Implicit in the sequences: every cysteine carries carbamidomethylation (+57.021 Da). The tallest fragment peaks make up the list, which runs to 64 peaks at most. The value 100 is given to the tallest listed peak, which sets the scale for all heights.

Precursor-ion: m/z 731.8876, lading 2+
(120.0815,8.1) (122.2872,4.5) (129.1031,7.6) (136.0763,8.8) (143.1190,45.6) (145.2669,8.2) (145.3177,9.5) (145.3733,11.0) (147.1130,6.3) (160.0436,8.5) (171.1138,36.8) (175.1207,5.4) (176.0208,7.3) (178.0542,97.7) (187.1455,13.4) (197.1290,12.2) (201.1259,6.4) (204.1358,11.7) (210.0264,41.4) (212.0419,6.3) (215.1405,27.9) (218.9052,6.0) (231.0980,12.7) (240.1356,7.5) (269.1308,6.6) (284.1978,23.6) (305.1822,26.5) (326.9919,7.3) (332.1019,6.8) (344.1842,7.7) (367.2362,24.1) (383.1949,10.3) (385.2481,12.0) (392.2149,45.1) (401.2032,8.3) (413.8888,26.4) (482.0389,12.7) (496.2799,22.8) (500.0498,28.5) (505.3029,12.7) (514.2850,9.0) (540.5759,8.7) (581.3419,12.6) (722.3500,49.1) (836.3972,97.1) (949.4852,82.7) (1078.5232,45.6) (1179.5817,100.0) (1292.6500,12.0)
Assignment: GIITEINGCISTGK
Probability correct: 0.99
Elemental formula: C61H107N17O22S; Calculated monoisotopic mass: 1461.7497 Da; Error: +7.5 ppm; Backbone bonds with an ion: 11 of 13; Protein: Serine/threonine-protein kinase RIO1 (RIOK1, Q9BRS2); Location: 177-190; Precursor neutral mass: 1461.761 Da; Residues whose order the peaks leave open: G1-I2, G8-C9
Fragment matches:
m/z 129.1031: y1-H2O
m/z 143.1190: a2
m/z 147.1130: y1
m/z 171.1138: b2
m/z 187.1455: int. IT-CO
m/z 197.1290: int. IT-H2O
m/z 201.1259: int. IS
m/z 204.1358: y2
m/z 215.1405: int. IT
m/z 231.0980: int. TE
m/z 284.1978: b3
m/z 305.1822: y3
m/z 332.1019: int. NGC
m/z 344.1842: int. ITE
m/z 367.2362: b4-H2O
m/z 385.2481: b4
m/z 392.2149: y4
m/z 496.2799: b5-H2O
m/z 505.3029: y5
m/z 514.2850: b5
m/z 722.3500: y7
m/z 836.3972: y8
m/z 949.4852: y9
m/z 1078.5232: y10
m/z 1179.5817: y11
m/z 1292.6500: y12

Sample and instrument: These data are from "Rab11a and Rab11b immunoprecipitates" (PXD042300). The sample derives from Homo sapiens. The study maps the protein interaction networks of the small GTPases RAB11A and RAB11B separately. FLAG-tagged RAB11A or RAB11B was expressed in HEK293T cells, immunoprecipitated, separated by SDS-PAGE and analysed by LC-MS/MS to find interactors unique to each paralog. Digestion of the proteins employed trypsin. Instrument: Q Exactive HF, HCD.